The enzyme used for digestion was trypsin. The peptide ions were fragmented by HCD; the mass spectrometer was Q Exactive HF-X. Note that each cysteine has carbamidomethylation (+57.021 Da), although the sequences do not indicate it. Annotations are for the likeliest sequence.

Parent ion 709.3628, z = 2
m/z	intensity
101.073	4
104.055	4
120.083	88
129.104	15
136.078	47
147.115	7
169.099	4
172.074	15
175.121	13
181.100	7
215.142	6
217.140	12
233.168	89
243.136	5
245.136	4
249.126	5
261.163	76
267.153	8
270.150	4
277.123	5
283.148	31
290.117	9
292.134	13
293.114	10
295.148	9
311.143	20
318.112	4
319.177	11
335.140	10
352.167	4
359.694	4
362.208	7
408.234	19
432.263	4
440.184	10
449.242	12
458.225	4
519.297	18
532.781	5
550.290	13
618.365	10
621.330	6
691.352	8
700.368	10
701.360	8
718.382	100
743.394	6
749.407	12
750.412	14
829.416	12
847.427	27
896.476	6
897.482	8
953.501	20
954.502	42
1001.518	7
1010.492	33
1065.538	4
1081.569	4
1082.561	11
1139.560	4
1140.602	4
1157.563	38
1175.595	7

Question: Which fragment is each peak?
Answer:
y1 +K	147.115
y3 +TN	362.208
y4 +S	449.242
y5 +T	550.290
y6 +A	621.330
y7 +P	718.382
y7^2	359.694
y8 +E	847.427
y9 +Y	1010.492
b2 +LF	261.163
b3 +F	408.234
b10	1157.563
y1-18	129.104
y7-18	700.368
y7-17	701.360
y8-18	829.416
b10-18	1139.560
a2	233.168
int PA	169.099
int FF-28	267.153
int PAT	270.150
int FY-28	283.148
int FF	295.148
int FY	311.143
int FYE	440.184
immonium F	120.083
immonium Y	136.078

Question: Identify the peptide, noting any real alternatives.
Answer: {"LFFYEPATSTNK": "99%"}
Probable co-eluting peptide: GNYQGFMVSIGSR/2 at m/z 708.35, with b2 172.074, y1 175.121, y3 319.177, b3 335.140, y4 432.263, y5 519.297, y6 618.365, y7 749.407, y8 896.476, y9 953.501